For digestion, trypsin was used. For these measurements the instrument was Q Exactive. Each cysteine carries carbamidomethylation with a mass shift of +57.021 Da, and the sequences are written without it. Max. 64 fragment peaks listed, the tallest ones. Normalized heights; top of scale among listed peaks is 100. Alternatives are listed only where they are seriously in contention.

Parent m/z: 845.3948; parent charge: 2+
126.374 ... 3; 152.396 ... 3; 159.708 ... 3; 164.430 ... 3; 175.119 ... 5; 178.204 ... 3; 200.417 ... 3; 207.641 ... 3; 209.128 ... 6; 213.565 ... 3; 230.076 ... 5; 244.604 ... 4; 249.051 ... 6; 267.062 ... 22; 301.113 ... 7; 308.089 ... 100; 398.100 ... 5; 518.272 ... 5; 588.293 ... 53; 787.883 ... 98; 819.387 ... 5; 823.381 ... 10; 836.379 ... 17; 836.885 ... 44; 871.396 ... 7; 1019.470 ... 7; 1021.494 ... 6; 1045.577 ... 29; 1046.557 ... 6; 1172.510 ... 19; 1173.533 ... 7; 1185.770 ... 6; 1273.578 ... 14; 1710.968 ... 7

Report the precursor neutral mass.
1688.775 Da, the result of (m/z minus 1.00728) times 2.

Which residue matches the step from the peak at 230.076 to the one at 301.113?
They sit 71.037 apart, and that matches alanine (A) (residue mass 71.037).

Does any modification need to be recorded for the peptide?
No, nothing to report.

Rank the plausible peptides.
DNAVDRAETAEQQSR (confidence 99%)

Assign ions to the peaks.
- y14^2, 787.883
- y10^2, 588.293
- prec-NH3^2, 836.885
- b11, 1172.510
- prec-H2O^2, 836.379
- y11-NH3, 1273.578
- y9, 1019.470
- b3, 301.113
- b8, 871.396
- b2, 230.076
- y4, 518.272
- y7, 819.387
- y1, 175.119

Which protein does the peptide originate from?
Putative tropomyosin (A0A4D5RAX6, Ixodes scapularis), residues 4 to 18; the same sequence is also encoded elsewhere (other genes: 1).